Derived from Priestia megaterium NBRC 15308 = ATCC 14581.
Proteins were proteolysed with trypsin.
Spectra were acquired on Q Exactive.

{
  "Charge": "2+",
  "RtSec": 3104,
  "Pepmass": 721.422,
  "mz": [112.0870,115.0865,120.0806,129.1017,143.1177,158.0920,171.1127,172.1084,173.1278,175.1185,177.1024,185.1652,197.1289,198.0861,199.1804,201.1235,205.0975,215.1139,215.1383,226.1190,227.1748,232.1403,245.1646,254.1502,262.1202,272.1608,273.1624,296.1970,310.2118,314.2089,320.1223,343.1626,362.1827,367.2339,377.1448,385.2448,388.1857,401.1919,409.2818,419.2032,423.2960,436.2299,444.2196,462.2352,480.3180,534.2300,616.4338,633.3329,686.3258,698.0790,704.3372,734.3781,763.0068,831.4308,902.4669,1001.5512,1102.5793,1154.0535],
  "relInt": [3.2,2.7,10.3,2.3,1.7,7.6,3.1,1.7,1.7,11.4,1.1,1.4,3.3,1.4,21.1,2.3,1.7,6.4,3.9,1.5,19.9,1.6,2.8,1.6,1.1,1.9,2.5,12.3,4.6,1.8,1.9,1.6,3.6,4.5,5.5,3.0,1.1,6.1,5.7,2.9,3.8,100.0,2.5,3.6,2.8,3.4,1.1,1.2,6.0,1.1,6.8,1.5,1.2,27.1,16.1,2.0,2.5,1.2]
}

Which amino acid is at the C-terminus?
Arginine, i.e. R.

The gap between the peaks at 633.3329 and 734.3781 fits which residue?
Gap of 101.0452 observed, consistent with residue mass 101.0477 for threonine (T).

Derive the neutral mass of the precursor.
1440.829 Da, the result of (m/z minus 1.00728) times 2.

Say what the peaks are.
- y1, 175.1185
- y6, 633.3329
- y7, 734.3781
- y8, 831.4308
- y9, 902.4669
- y11, 1102.5793
- b2, 227.1748
- y1-NH3, 158.0920
- b4-H2O, 423.2960
- a2, 199.1804
- internal TVA-H2O, 254.1502
- internal TVA, 272.1608
- internal ITV-H2O, 296.1970
- internal ITV, 314.2089
- internal ITVA, 385.2448
- imm R-NH3, 112.0870

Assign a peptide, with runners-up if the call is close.
LIITVAPTGAQTTR [0.99]

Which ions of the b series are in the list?
b2.

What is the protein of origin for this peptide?
3-keto-5-aminohexanoate cleavage protein (BG04_4018, A0A0B6AT33), residues 4 to 17.